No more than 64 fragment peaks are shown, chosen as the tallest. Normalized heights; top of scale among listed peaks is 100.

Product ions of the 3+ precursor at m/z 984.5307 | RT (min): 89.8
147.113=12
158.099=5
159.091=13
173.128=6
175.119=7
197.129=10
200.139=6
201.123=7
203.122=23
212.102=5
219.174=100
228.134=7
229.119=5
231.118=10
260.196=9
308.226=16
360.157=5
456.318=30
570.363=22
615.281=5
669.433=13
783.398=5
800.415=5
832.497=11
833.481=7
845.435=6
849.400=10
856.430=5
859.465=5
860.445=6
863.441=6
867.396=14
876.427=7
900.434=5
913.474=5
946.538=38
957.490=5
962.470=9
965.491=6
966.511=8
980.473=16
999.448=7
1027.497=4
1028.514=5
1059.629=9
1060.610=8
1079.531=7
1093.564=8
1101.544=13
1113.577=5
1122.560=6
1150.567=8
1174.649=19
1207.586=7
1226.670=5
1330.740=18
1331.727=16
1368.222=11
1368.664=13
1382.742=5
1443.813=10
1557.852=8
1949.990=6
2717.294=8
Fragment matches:
946.538,y8
456.318,y4
203.122,a2
570.363,y5
1174.649,y10
1330.740,y11
980.473,b9
867.396,b8
669.433,y6
147.113,y1
832.497,y7
231.118,b2
1443.813,y12
197.129,int PV
962.470,b9-H2O
260.196,y2
1059.629,y9
1093.564,b10
1557.852,y13
201.123,int SL
228.134,int LN
173.128,int SL-CO
200.139,int LN-CO
229.119,int VE
360.157,b3
212.102,int NP
615.281,b6-H2O
What it could be:
1) MVETTAYALLTSLNLK(+27.99)DINYVNPVIK (90%)
Modified residues: formylation on K16
Elemental formula: C134H219N31O41S
Cleavages seen: 17 of 25
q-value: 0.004
Source protein: Complement C5 (C5, P01031)
Location: 1247-1272
Protein's organism: Homo sapiens
Observed mass: 2950.570 Da
Order not shown by the fragments: M1-V2, T4-A8, T11-L13, P23-V24

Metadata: The sample was obtained from Homo sapiens. Conditions of this sample: material: laser-microdissected glomeruli (FFPE kidney biopsy); clinical group: dense deposit disease. Digested with trypsin.